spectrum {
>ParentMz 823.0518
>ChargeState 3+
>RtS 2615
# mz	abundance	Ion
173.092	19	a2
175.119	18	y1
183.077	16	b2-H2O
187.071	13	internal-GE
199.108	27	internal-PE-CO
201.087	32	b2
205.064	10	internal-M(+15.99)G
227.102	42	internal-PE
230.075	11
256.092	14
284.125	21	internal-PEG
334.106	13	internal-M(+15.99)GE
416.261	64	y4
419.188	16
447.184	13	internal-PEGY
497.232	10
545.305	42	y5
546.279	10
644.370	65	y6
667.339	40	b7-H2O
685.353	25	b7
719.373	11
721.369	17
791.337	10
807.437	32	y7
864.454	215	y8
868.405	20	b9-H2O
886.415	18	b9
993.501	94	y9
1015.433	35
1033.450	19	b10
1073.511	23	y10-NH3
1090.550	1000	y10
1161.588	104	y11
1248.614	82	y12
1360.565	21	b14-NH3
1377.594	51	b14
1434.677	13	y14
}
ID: EALDKGASNM(+15.99)GESAPEGYVEGALR [99%]
Mass error: +0.1 ppm | Share of listed intensity explained: 94% | Backbone bonds with an ion: 14 of 23 | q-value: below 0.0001 | Protein: NAD(+) diphosphatase (SMACR_06704, A0A8S8ZWD5) | Organism: Sordaria macrospora | Measured neutral mass: 2466.134 Da | Residues the ladder does not order: E1-A2, L3-A7, S8-N9, G11-E12, G21-L23

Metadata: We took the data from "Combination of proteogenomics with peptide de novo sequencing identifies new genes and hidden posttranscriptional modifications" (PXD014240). The analysed material came from Sordaria macrospora. Recorded for this sample: strain: R19027 (wild type); genotype: wild type; genome: PRJNA391581; material: mycelium; time: 7 days; medium: BMM liquid medium; method: trypsin digestion, pH 8. Enzymatic digestion was performed using trypsin.